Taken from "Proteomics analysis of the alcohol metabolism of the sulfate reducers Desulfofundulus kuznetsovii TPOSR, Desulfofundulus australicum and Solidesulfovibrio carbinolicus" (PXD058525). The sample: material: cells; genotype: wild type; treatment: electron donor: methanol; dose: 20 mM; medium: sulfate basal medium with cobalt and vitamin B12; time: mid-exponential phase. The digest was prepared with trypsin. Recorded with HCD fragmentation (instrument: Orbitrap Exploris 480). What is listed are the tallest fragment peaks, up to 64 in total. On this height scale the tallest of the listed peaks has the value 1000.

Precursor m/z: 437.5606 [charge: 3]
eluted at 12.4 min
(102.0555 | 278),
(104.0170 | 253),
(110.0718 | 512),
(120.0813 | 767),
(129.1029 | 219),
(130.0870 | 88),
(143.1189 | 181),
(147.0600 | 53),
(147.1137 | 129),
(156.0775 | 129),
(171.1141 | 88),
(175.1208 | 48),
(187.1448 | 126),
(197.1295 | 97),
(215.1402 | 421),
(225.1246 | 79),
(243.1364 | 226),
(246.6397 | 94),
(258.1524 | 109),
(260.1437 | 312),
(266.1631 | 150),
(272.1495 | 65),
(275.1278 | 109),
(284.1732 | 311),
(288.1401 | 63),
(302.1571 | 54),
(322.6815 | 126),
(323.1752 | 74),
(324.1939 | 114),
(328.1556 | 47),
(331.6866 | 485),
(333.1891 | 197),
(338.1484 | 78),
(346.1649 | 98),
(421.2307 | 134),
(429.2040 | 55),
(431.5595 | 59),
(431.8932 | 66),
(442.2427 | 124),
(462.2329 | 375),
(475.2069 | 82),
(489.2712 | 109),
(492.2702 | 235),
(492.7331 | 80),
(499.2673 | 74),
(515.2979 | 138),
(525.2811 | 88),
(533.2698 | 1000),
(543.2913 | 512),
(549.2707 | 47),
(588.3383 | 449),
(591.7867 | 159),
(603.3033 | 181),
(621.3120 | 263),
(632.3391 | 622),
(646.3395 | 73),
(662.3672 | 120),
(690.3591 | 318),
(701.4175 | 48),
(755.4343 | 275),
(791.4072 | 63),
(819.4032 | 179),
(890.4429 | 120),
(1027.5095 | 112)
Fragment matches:
ion	m/z
y1 +K	147.1137
y2 +H	284.1732
y3 +H	421.2307
y4 +A	492.2702
y4²⁺	246.6397
y5 +E	621.3120
y8²⁺ +DTF	492.7331
b2 +GL	171.1141
b4 +RD	442.2427
b5 +T	543.2913
b5²⁺	272.1495
b6 +F	690.3591
b7 +E	819.4032
b8 +A	890.4429
b9 +H	1027.5095
y1-H2O	129.1029
y1-NH3	130.0870
y2-H2O	266.1631
y5-H2O	603.3033
y5-H2O²⁺	302.1571
b5-H2O	525.2811
a2	143.1189
a5	515.2979
a6	662.3672
a7	791.4072
p-H2O³⁺	431.5595
int EAH	338.1484
int AHH	346.1649
int EAHH	475.2069
immonium E	102.0555
immonium H	110.0718
immonium F	120.0813
p-H2O³⁺+i	431.8932
Hits:
1) GLRDTFEAHHK (prob. 99%)
Chemical formula: C57H87N19O17
Error: +5.5 ppm
From protein: Clp protease ClpC (C3Y92_06035, A0A4P6HI48)
Precursor neutral mass: 1309.660 Da